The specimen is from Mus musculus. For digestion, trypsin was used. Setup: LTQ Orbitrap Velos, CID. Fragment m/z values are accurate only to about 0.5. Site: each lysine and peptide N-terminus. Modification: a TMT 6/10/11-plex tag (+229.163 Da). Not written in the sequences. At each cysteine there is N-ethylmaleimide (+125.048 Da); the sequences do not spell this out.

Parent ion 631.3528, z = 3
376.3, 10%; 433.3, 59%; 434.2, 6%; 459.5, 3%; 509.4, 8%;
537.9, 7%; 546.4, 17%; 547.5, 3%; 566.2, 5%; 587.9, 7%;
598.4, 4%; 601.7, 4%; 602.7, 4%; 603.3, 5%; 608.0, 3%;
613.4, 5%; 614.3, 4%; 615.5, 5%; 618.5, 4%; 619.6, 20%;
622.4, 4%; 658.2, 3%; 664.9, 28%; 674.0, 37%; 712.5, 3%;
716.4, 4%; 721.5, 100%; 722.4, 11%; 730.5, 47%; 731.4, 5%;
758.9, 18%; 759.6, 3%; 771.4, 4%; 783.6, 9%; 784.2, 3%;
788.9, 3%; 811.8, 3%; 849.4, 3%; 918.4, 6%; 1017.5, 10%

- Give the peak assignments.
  {"376.3": "y1", "433.3": "y2", "546.4": "y3", "658.2": "b3", "771.4": "b4", "918.4": "b5", "1017.5": "b6", "509.4": "b6(2+)", "537.9": "b7(2+)", "674.0": "b10(2+)", "730.5": "b11(2+)", "758.9": "b12(2+)", "615.5": "y4-H2O", "664.9": "b10-H2O(2+)", "721.5": "b11-H2O(2+)", "434.2": "y2 iso1", "547.5": "y3 iso1"}

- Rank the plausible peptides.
  - CAEIFVGGQSIGK - very strong

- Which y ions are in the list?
  y1, y2 and y3.

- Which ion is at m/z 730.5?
  The m/z 730.5 peak is b11(2+), meaning the first 11 residues (CAEIFVGGQSI), charge 2+.

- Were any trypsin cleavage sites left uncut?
  None were missed.